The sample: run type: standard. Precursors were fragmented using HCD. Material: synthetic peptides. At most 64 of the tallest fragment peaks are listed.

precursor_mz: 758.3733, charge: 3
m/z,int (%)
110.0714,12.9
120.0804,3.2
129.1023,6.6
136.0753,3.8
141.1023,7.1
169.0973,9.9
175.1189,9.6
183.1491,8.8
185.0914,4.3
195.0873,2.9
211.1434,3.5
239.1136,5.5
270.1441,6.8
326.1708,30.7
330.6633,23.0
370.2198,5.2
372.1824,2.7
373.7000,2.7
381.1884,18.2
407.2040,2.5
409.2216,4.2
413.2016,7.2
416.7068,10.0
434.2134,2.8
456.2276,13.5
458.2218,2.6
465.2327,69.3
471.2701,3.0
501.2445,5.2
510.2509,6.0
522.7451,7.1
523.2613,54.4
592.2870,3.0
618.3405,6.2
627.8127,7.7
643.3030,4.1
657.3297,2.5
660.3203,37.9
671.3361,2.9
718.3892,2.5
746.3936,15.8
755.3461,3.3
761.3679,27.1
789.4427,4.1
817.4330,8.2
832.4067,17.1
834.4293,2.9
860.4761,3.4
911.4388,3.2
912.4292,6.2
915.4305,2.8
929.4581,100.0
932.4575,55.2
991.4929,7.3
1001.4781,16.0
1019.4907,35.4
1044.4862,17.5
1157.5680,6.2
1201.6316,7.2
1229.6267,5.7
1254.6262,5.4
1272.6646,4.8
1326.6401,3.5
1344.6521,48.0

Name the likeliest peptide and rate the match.
VNRTFQADSPLDPATHGGAYR
Assignment confidence: 99%
Could also be: none

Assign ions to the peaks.
929.4581 y9, 465.2327 y9++, 932.4575 b8, 523.2613 y5, 1344.6521 b12, 660.3203 y6, 1019.4907 b9, 326.1708 internal-PLD, 761.3679 y7, 330.6633 y6++, 381.1884 y7++, 1044.4862 y10, 832.4067 y8, 1001.4781 b9-H2O, 746.3936 b6, 456.2276 y9-H2O++, 110.0714 imm H, 416.7068 y8++, 169.0973 internal-PA, 175.1189 y1, 183.1491 internal-PL-CO, 817.4330 b7, 627.8127 y12++, 991.4929 a9, 1201.6316 a11, 413.2016 internal-DSPL, 522.7451 y10++, 141.1023 internal-PA-CO, 270.1441 internal-PAT, 1157.5680 y11, 912.4292 y9-NH3, 618.3405 b5, 510.2509 b9++, 1229.6267 b11, 239.1136 internal-TH, 1254.6262 y12, 501.2445 b9-H2O++, 370.2198 b3, 185.0914 internal-SP, 409.2216 y3, 136.0753 imm Y, 1326.6401 b12-H2O, 211.1434 internal-PL, 120.0804 imm F, 471.2701 b4, 195.0873 internal-HG, 671.3361 y13++, 915.4305 b8-NH3, 373.7000 b6++, 372.1824 y7-H2O++, 458.2218 b8-NH3++, 407.2040 internal-PATH

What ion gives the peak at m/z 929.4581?
m/z 929.4581 is y9: the last 9 residues (PATHGGAYR), charge 1+.

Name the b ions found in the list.
b3, b4, b5, b6, b7, b8, b9, b11 and b12.

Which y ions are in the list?
y1, y3, y5, y6, y7, y8, y9, y10, y11, y12 and y13.